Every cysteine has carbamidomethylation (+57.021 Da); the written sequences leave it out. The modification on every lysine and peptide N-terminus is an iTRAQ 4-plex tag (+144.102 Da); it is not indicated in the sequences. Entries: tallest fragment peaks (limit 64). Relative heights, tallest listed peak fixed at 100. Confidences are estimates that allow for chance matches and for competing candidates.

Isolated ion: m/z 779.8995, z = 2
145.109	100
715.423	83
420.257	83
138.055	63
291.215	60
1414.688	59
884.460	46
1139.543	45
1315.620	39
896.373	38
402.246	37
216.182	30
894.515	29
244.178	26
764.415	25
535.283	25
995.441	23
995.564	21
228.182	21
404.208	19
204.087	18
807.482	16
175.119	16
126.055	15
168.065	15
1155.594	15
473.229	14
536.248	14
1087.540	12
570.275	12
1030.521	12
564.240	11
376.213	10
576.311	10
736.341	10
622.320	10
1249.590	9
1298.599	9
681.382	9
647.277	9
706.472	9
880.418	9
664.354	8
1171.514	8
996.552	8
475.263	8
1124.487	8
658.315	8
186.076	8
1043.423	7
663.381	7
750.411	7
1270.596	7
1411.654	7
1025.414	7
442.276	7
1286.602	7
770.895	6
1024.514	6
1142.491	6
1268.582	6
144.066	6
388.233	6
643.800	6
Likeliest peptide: VCCTSKDEK (very strong)
Modifications: only the fixed ones
Formula: C55[13C]9H111N16[15N]3O21S2
Precursor mass error: -0.8 ppm
Protein's organism: Mus musculus
Neutral mass: 1557.784 Da
Peak annotations: y(1) +K = 291.22, y(2) +E = 420.26, y(3) +D = 535.28, y(4) +K = 807.48, y(5) +S = 894.52, y(6) +T = 995.56, y(7) +C = 1155.59, y(8) +C = 1315.62, y(8)(2+) = 658.32, b(1) +V = 244.18, b(2) +C = 404.21, b(3) +C = 564.24, b(6) +TSK = 1024.51, b(7) +D = 1139.54, b(7)(2+) = 570.28, b(8) +E = 1268.58, y(2)-H2O = 402.25, y(8)-NH3 = 1298.60, b(4)-H2O = 647.28, a(1) = 216.18, a(2) = 376.21, a(3) = 536.25, precursor-H2O(2+) = 770.90, int(KD) = 388.23, int(SKD) = 475.26, int(TSKD) = 576.31, whole tag = 145.11

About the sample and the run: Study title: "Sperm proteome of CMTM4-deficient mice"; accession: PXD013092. The specimen is from Mus musculus. The sample: material: sperm; itraq mix: Cmtm4 knockout and wild type. Digestion protease: trypsin. The peptides were measured on Q Exactive.